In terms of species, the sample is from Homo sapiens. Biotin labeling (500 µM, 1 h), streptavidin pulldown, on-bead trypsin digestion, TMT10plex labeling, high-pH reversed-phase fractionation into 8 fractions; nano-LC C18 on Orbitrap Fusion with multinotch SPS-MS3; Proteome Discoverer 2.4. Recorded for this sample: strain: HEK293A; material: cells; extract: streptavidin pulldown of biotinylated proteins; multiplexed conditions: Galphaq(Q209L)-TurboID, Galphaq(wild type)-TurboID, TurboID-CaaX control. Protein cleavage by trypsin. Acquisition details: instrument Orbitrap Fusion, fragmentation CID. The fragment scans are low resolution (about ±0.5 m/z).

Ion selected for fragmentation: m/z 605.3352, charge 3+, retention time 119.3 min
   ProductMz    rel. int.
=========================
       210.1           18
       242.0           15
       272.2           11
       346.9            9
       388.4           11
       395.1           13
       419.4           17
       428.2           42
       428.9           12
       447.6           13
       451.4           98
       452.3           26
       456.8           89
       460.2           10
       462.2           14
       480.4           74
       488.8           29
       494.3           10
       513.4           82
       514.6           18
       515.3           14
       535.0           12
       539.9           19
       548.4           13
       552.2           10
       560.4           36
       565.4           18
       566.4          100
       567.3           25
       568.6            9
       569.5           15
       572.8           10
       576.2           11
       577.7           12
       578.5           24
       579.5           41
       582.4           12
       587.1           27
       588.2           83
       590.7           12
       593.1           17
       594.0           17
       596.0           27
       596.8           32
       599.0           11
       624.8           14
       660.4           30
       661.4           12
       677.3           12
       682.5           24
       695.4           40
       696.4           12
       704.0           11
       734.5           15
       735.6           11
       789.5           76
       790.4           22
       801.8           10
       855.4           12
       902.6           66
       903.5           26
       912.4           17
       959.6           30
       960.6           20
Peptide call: [TMTpro]-ELIEIGC[Carbamidomethyl]EDK[TMTpro]
Reliability: very high
Error: +2.7 ppm
Source protein: DNA mismatch repair protein Mlh1 (MLH1, P40692)
Protein positions: 227-236
Neutral mass: 1812.984 Da
Residues the ladder does not order: E1-I3
Labelled peaks: 451.4 y1, 566.4 y2, 695.4 y3, 855.4 y4, 428.2 y4++, 912.4 y5, 456.8 y5++, 513.4 y6++, 577.7 y7++, 660.4 b3, 789.5 b4, 902.6 b5, 959.6 b6, 480.4 b6++, 560.4 b7++, 624.8 b8++, 452.3 y1 13C, 567.3 y2 13C, 661.4 b3 13C, 696.4 y3 13C, 790.4 b4 13C, 903.5 b5 13C, 960.6 b6 13C